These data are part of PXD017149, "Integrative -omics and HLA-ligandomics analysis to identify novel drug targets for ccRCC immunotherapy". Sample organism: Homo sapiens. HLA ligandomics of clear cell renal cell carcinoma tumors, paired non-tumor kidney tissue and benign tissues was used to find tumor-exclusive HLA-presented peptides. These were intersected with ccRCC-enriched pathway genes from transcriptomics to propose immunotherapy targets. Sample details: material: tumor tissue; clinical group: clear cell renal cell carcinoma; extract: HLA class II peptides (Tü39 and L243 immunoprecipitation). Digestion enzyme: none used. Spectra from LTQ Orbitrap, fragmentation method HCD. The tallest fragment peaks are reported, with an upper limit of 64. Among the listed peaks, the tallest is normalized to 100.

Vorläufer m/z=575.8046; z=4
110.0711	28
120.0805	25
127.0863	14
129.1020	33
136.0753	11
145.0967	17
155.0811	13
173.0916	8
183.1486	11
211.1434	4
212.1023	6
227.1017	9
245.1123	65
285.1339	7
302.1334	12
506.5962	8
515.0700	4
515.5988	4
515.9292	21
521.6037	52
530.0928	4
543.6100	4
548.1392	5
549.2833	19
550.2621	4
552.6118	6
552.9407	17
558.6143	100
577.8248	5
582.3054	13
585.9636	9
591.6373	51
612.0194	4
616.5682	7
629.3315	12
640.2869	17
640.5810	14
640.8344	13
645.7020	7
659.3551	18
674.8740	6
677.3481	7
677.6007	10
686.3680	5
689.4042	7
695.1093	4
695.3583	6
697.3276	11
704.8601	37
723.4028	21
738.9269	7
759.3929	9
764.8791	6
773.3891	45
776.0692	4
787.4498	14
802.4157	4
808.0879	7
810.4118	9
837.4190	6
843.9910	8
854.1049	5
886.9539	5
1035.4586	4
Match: EERPRLWVMPNHQVLLGPE [90%]
Mods: none
Formula: C103H162N30O28S
Calculated monoisotopic mass: 2299.1896 Da
Precursor mass error: -0.1 ppm
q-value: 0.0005
Protein's organism: Homo sapiens
Ion assignments:
110.0711,imm H
127.0863,int. GP-28
155.0811,int. GP
212.1023,int. PN
227.1017,y2-18
245.1123,y2
302.1334,y3
515.9292,b12(3+)
558.6143,b13(3+)
591.6373,b14(3+)
629.3315,b15(3+)
704.8601,b11(2+)
764.8791,b12-17(2+)
773.3891,b12(2+)
837.4190,b13(2+)
886.9539,b14(2+)